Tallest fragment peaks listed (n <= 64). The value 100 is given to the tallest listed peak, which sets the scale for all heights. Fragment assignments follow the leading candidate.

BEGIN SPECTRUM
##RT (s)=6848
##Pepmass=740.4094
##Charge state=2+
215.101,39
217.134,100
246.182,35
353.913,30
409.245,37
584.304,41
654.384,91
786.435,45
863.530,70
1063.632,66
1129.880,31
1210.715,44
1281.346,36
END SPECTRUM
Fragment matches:
| m/z | ion |
|---|---|
| 246.182 | y2 |
| 409.245 | y3 |
| 863.530 | y7 |
| 1063.632 | y8 |
| 1210.715 | y9 |
| 654.384 | y10^2+ |
Top hit: GDPFK[Lactyl]DIILYVK (0.75)
Measured neutral mass: 1478.804 Da

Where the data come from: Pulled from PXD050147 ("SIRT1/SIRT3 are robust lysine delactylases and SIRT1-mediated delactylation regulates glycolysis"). Sample from Homo sapiens. Sample conditions: strain: HepG2; material: cells; health: hepatoblastoma; genotype: wild type; extract: lysine lactylation peptide enrichment (pan anti-Kla). enzyme=trypsin. Instrument: Q Exactive HF (fragmentation by HCD).